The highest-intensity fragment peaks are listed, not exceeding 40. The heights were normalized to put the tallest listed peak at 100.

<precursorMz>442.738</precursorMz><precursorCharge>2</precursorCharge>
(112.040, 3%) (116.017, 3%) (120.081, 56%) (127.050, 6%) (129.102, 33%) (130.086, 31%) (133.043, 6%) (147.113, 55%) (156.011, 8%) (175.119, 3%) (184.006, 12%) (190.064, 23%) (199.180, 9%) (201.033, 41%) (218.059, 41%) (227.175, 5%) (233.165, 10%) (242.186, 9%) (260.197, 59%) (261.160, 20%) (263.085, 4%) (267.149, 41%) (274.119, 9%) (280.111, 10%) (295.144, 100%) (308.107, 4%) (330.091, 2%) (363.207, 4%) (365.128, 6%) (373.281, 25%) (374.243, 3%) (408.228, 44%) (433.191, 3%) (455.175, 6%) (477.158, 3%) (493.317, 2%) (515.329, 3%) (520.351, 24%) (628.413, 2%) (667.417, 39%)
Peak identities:
| m/z | ion |
|---|---|
| 120.081 | imm. F |
| 129.102 | y1-H2O |
| 130.086 | y1-NH3 |
| 133.043 | imm. C(cam) |
| 147.113 | y1 |
| 190.064 | a2 |
| 199.180 | LL-CO internal |
| 218.059 | b2 |
| 227.175 | LL internal |
| 233.165 | FL-CO internal |
| 242.186 | y2-H2O |
| 260.197 | y2 |
| 261.160 | FL internal |
| 267.149 | FF-CO internal |
| 280.111 | C[Carbamidomethyl]F-CO internal |
| 295.144 | FF internal |
| 308.107 | C[Carbamidomethyl]F internal |
| 365.128 | b3 |
| 373.281 | y3 |
| 374.243 | FLL internal |
| 408.228 | FFL internal |
| 455.175 | C[Carbamidomethyl]FF internal |
| 520.351 | y4 |
| 667.417 | y5 |
Peptide candidates:
- GC[Carbamidomethyl]FFLLK: 99%
Modifications: carbamidomethylation on C2 | Monoisotopic mass: 883.4626 Da | Share of listed intensity explained: 86% | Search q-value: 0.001 | Neutral mass: 883.461 Da

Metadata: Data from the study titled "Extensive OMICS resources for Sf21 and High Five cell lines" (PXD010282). Species in the dataset: Spodoptera frugiperda and Trichoplusia ni. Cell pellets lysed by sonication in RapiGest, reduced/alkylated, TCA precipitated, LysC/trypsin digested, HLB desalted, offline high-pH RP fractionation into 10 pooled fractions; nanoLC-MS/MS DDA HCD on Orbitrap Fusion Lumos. Sample conditions: strain: Sf21; material: cells; extract: tryptic peptides, high pH reversed-phase prefractionated; method: MaxQuant Andromeda peak list, HCD FTMS. The proteins underwent trypsin digestion. Peaks come from MaxQuant's processed lists, in which most multiply charged fragments are given as 1+.